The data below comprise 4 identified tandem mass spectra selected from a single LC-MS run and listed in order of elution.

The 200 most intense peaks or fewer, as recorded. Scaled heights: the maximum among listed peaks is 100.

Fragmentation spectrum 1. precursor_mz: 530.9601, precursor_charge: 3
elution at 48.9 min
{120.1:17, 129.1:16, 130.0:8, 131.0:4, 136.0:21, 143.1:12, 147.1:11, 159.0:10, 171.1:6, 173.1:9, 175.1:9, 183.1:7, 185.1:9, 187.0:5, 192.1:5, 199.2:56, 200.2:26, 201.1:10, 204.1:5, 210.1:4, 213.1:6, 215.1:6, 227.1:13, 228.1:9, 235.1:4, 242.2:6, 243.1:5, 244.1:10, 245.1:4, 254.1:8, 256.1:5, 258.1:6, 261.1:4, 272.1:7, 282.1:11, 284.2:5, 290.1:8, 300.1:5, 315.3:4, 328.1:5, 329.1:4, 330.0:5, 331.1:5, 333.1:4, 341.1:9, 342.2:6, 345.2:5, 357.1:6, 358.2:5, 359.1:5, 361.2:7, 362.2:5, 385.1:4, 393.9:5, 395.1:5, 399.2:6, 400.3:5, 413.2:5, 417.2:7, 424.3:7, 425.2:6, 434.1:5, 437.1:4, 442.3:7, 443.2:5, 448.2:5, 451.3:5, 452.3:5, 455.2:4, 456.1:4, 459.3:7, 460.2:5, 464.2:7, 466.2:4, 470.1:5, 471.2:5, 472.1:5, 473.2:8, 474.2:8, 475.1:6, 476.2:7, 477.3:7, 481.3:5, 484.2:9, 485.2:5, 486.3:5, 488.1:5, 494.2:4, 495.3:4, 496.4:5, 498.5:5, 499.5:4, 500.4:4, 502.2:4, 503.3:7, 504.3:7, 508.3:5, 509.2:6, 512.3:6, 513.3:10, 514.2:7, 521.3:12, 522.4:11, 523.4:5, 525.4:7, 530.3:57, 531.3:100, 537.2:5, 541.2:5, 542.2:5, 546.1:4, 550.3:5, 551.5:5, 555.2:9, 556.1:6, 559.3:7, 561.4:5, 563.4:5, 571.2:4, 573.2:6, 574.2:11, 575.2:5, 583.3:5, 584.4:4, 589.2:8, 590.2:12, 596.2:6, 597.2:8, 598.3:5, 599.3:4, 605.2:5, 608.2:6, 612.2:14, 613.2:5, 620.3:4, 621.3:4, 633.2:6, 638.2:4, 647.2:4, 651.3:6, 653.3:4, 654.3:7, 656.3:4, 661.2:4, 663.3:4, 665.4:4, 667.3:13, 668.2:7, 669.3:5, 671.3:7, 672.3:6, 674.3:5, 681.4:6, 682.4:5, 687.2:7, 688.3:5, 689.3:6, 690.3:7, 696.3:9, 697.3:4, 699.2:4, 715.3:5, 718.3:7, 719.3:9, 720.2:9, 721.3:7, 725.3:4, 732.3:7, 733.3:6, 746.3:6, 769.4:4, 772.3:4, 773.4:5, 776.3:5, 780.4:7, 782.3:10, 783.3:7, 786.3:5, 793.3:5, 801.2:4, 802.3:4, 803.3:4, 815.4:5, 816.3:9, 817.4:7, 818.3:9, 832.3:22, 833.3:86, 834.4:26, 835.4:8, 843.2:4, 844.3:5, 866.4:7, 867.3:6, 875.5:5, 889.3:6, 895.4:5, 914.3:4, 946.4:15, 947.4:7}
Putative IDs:
1) RDPDGALGLVIAHEK 90%
Modifications: none
Residues the ladder does not order: R1-D2, D4-G5, I11-A12, H13-E14
What each peak is:
| m/z | ion |
|---|---|
| 129.1 | a1 or y1-H2O |
| 147.1 | y1 |
| 185.1 | b3++ |
| 244.1 | a2 |
| 254.1 | b2-H2O |
| 272.1 | b2 |
| 341.1 | a3 |
| 413.2 | y3 |
| 484.2 | y4 or b4 |
| 541.2 | b5 |
| 597.2 | y5 |
| 612.2 | b6 |
| 613.2 | b6 M+1 |
| 696.3 | y6 |
| 697.3 | y6 M+1 |
| 782.3 | b8 |
| 866.4 | y8 |

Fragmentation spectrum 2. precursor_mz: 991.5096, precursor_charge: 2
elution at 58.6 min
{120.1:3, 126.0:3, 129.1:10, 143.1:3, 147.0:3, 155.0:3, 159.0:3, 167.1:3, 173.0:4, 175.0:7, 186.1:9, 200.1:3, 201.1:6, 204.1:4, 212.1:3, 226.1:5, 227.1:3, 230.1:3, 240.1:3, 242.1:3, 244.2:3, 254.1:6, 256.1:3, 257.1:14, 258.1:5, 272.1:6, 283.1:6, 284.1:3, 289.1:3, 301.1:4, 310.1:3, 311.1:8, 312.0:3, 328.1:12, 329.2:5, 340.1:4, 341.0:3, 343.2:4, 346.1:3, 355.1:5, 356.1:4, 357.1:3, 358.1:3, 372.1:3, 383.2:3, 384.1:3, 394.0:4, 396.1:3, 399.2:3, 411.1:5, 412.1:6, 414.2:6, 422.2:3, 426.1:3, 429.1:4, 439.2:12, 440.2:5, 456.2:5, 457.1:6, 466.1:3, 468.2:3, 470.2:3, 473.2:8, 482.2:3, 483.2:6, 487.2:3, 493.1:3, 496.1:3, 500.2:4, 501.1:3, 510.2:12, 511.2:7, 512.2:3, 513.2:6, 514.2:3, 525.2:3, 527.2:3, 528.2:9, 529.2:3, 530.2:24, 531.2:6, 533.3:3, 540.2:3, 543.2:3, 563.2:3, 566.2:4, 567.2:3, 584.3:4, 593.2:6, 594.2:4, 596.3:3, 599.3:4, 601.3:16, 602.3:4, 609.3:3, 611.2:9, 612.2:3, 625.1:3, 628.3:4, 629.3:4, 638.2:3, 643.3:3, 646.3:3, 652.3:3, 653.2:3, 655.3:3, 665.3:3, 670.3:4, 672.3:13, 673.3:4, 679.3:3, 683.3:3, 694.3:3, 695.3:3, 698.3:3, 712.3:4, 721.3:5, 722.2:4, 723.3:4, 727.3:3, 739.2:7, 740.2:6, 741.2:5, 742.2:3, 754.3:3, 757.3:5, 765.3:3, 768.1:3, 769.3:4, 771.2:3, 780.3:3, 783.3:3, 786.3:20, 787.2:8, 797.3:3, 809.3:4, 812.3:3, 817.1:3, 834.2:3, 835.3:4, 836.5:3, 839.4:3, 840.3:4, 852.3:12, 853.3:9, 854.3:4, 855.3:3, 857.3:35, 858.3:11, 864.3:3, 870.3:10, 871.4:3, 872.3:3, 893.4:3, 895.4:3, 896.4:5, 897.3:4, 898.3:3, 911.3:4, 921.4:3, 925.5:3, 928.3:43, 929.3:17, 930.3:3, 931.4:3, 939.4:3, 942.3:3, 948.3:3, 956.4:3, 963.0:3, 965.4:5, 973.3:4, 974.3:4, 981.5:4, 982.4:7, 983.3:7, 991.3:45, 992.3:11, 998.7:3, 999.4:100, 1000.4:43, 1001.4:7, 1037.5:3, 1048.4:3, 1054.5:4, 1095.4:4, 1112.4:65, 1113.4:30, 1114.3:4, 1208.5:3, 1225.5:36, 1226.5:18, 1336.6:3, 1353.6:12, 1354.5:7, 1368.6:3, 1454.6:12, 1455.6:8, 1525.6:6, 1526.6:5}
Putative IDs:
1) EAAGQATQLIAAANAAGPSNR 99%
Modifications: none
Residues the ladder does not order: E1-A2, A3-Q5, P18-S19
What each peak is:
| m/z | ion |
|---|---|
| 173.0 | a2 |
| 175.0 | y1 |
| 201.1 | b2 |
| 254.1 | b3-H2O |
| 289.1 | y2 |
| 311.1 | b4-H2O |
| 429.1 | a5 |
| 439.2 | b5-H2O |
| 457.1 | b5 |
| 473.2 | y4 |
| 510.2 | b6-H2O |
| 528.2 | b6 |
| 529.2 | b6 M+1 |
| 530.2 | y5 |
| 531.2 | y5 M+1 |
| 601.3 | y6 |
| 602.3 | y6 M+1 |
| 611.2 | b7-H2O |
| 672.3 | y7 |
| 673.3 | y7 M+1 |
| 739.2 | b8-H2O |
| 757.3 | b8 |
| 786.3 | y8 |
| 787.2 | y8 M+1 |
| 852.3 | b9-H2O |
| 857.3 | y9 |
| 858.3 | y9 M+1 |
| 870.3 | b9 |
| 871.4 | b9 M+1 |
| 928.3 | y10 |
| 929.3 | y10 M+1 |
| 965.4 | b10-H2O |
| 999.4 | y11 |
| 1000.4 | y11 M+1 |
| 1037.5 | b11-NH3 |
| 1054.5 | b11 |
| 1112.4 | y12 |
| 1113.4 | y12 M+1 |
| 1225.5 | y13 |
| 1226.5 | y13 M+1 |
| 1353.6 | y14 |
| 1354.5 | y14 M+1 |
| 1454.6 | y15 |
| 1455.6 | y15 M+1 |

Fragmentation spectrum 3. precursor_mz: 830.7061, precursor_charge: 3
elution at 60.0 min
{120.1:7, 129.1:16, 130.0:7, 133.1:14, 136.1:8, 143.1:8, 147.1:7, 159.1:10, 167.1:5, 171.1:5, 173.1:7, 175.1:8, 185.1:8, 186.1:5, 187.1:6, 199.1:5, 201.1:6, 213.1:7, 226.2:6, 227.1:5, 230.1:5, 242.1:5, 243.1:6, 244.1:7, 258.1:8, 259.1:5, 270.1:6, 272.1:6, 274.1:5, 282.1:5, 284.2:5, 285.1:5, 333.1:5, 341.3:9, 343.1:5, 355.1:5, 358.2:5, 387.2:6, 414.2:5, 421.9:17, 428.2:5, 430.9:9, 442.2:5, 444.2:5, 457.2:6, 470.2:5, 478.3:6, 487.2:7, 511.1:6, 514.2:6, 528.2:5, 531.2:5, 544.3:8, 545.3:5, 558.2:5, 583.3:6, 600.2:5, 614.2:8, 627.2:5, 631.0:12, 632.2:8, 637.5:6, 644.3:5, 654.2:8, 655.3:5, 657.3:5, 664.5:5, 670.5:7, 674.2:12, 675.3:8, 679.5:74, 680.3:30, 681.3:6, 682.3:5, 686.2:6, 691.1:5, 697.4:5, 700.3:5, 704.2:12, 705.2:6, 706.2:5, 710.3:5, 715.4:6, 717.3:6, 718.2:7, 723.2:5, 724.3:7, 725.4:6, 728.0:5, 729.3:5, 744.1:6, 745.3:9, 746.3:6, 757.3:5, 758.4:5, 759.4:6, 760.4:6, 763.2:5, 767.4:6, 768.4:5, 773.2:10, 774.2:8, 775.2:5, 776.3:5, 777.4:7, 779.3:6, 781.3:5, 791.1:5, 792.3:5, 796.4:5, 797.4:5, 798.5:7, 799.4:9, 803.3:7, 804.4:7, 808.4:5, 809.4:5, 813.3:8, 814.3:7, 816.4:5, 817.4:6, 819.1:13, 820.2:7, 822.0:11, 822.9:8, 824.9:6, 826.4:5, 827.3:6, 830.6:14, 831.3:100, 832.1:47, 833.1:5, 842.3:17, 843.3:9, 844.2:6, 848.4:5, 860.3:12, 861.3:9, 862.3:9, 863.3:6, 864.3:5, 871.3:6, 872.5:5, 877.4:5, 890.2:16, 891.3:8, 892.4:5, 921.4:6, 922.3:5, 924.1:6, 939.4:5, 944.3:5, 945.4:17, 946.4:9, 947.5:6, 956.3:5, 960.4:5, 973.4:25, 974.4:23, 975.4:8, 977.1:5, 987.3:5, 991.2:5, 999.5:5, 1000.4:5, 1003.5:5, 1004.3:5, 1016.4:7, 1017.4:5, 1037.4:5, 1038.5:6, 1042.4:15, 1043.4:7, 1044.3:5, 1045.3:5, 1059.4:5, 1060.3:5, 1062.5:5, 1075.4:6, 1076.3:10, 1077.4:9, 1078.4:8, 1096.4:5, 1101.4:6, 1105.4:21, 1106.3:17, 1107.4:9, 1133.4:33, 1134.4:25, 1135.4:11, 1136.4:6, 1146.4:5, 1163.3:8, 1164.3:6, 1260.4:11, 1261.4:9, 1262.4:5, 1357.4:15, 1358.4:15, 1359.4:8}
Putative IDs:
1) RGGSVGC[Carbamidomethyl]VSLC[Carbamidomethyl]PPSWADC[Carbamidomethyl]GPNEK 99%
Modifications: carbamidomethylation on C7, carbamidomethylation on C11 and carbamidomethylation on C18
Residues the ladder does not order: R1-G3, S4-V5, G19-E22
What each peak is:
| m/z | ion |
|---|---|
| 136.1 | b3++ |
| 147.1 | y1 |
| 159.1 | imm(W) |
| 387.2 | b8++ |
| 457.2 | b5 |
| 514.2 | b6 |
| 544.3 | y5 |
| 674.2 | b7 |
| 679.5 | y12++ |
| 686.2 | y6-H2O |
| 704.2 | y6 |
| 705.2 | y6 M+1 |
| 759.4 | y13++ |
| 773.2 | b8 |
| 819.1 | y7 |
| 820.2 | y7 M+1 |
| 842.3 | b9-H2O |
| 860.3 | b9 |
| 861.3 | b9 M+1 |
| 890.2 | y8 |
| 891.3 | y8 M+1 |
| 945.4 | a10 |
| 956.3 | b10-NH3 |
| 973.4 | b10 |
| 1042.4 | b20-NH3++ or b20-H2O++ |
| 1076.3 | y9 |
| 1133.4 | b11 |
| 1134.4 | b11 M+1 |
| 1163.3 | y10 |
| 1164.3 | y10 M+1 |
| 1260.4 | y11 |
| 1261.4 | y11 M+1 |
| 1357.4 | y12 |
| 1358.4 | y12 M+1 |

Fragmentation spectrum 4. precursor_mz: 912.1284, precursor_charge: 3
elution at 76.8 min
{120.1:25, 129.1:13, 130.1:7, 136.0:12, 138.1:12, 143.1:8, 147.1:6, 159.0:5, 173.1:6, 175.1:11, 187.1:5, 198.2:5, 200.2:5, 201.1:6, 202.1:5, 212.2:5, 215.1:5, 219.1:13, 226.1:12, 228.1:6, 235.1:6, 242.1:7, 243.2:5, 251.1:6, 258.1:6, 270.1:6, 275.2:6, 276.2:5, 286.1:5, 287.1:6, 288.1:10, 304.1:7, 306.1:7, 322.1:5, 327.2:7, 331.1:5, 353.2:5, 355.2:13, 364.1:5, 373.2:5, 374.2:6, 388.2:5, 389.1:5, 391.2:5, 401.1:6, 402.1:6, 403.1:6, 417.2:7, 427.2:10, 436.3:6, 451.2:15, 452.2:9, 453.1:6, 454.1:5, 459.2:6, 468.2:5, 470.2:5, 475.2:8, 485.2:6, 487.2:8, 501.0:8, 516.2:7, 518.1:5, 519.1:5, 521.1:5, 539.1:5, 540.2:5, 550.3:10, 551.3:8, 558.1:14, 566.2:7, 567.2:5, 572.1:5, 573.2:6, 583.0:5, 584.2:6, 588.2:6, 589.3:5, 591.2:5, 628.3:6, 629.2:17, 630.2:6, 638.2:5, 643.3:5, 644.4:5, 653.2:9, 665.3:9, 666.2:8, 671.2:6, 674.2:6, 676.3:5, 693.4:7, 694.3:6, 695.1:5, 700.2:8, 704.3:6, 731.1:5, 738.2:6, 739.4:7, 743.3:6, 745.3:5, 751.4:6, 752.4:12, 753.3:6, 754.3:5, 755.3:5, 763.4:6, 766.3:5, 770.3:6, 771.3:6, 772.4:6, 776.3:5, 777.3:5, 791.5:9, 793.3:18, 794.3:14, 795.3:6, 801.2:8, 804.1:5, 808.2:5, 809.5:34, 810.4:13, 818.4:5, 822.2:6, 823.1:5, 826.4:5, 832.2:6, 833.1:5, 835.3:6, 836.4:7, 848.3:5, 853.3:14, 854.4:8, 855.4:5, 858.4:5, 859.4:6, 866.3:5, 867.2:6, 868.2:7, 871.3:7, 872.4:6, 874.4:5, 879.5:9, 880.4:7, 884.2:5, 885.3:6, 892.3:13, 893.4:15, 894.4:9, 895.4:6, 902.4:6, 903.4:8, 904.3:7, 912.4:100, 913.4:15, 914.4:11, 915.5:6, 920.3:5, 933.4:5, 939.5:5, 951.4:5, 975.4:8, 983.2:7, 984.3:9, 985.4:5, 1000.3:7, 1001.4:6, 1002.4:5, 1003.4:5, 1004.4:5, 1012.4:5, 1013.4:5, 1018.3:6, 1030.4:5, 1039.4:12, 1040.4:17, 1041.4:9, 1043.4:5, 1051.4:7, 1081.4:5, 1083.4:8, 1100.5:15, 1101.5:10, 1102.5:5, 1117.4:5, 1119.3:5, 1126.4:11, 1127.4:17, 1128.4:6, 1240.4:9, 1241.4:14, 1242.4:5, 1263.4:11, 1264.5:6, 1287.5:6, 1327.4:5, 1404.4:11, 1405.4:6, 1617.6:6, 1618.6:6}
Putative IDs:
1) NPDGTVSVTFVPQEYGEYYLTVKK 98%
Modifications: none
Residues the ladder does not order: N1-P2, G4-T5, F10-V11, P12-E14, G16-Y18, Y19-L20
What each peak is:
| m/z | ion |
|---|---|
| 120.1 | imm(F) |
| 129.1 | y1-H2O |
| 136.0 | imm(Y) |
| 138.1 | y2++ |
| 147.1 | y1 |
| 212.2 | b2 |
| 275.2 | y2 |
| 327.2 | b3 |
| 374.2 | y3 |
| 475.2 | y4 |
| 485.2 | b5 |
| 584.2 | b6 |
| 671.2 | b7 |
| 751.4 | y6 |
| 770.3 | b8 |
| 809.5 | y13++ |
| 871.3 | b9 |
| 983.2 | y16++ |
| 1100.5 | y9 |
| 1101.5 | y9 M+1 |
| 1263.4 | y10 |
| 1264.5 | y10 M+1 |

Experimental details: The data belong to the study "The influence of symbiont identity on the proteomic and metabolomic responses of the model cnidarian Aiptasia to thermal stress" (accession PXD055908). Organism: Exaiptasia diaphana. The sample: material: host tissue fraction (symbionts removed). The protein sample was treated with trypsin for digestion. Fragmentation: HCD; instrument: Orbitrap Fusion Lumos. Fragments were measured at unit resolution, so match them within 0.5 m/z.